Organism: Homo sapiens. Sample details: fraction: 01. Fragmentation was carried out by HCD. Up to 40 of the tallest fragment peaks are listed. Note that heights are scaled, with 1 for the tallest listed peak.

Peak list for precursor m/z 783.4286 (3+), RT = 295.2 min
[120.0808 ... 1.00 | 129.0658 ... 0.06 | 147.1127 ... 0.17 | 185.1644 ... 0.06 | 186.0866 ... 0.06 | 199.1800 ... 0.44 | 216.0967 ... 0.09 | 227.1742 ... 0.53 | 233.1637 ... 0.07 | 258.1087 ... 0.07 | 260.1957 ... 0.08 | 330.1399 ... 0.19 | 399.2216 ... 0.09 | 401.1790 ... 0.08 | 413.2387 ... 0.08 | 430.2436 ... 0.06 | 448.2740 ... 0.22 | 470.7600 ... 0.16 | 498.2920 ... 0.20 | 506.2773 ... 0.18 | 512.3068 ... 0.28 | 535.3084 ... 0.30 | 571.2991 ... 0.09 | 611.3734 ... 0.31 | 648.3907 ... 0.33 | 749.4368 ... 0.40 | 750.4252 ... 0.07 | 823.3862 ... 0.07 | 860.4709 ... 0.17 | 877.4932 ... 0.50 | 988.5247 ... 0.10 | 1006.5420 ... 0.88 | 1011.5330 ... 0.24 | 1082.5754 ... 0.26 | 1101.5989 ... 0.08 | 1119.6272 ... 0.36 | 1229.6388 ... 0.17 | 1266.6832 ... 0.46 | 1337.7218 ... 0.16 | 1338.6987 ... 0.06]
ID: LLVDAVSQNAAFLEQTLSSTIK (99%)
Modified residues: none
Formula: C104H174N26O35
Error: +0.2 ppm
Share of listed intensity explained: 88%
Bonds covered: 14 of 21
Protein: Glutathione synthetase (GSS, P48637)
Position in protein: 74-95
Observed mass: 2347.264 Da
What each peak is:
[120.0808 ... 1.00 <Imm-F> | 129.0658 ... 0.06 <?> | 147.1127 ... 0.17 <y1> | 185.1644 ... 0.06 <?> | 186.0866 ... 0.06 <int NA> | 199.1800 ... 0.44 <a2> | 216.0967 ... 0.09 <int SQ> | 227.1742 ... 0.53 <b2> | 233.1637 ... 0.07 <?> | 258.1087 ... 0.07 <int EQ> | 260.1957 ... 0.08 <y2> | 330.1399 ... 0.19 <int SQN> | 399.2216 ... 0.09 <int LVDA> | 401.1790 ... 0.08 <int SQNA> | 413.2387 ... 0.08 <?> | 430.2436 ... 0.06 <y8-H2O++> | 448.2740 ... 0.22 <y4> | 470.7600 ... 0.16 <?> | 498.2920 ... 0.20 <?> | 506.2773 ... 0.18 <?> | 512.3068 ... 0.28 <b5> | 535.3084 ... 0.30 <y5> | 571.2991 ... 0.09 <?> | 611.3734 ... 0.31 <b6> | 648.3907 ... 0.33 <y6> | 749.4368 ... 0.40 <y7> | 750.4252 ... 0.07 <?> | 823.3862 ... 0.07 <?> | 860.4709 ... 0.17 <y8-NH3> | 877.4932 ... 0.50 <y8> | 988.5247 ... 0.10 <y9-H2O> | 1006.5420 ... 0.88 <y9> | 1011.5330 ... 0.24 <b10> | 1082.5754 ... 0.26 <b11> | 1101.5989 ... 0.08 <y10-H2O> | 1119.6272 ... 0.36 <y10> | 1229.6388 ... 0.17 <b12> | 1266.6832 ... 0.46 <y11> | 1337.7218 ... 0.16 <y12> | 1338.6987 ... 0.06 <?>]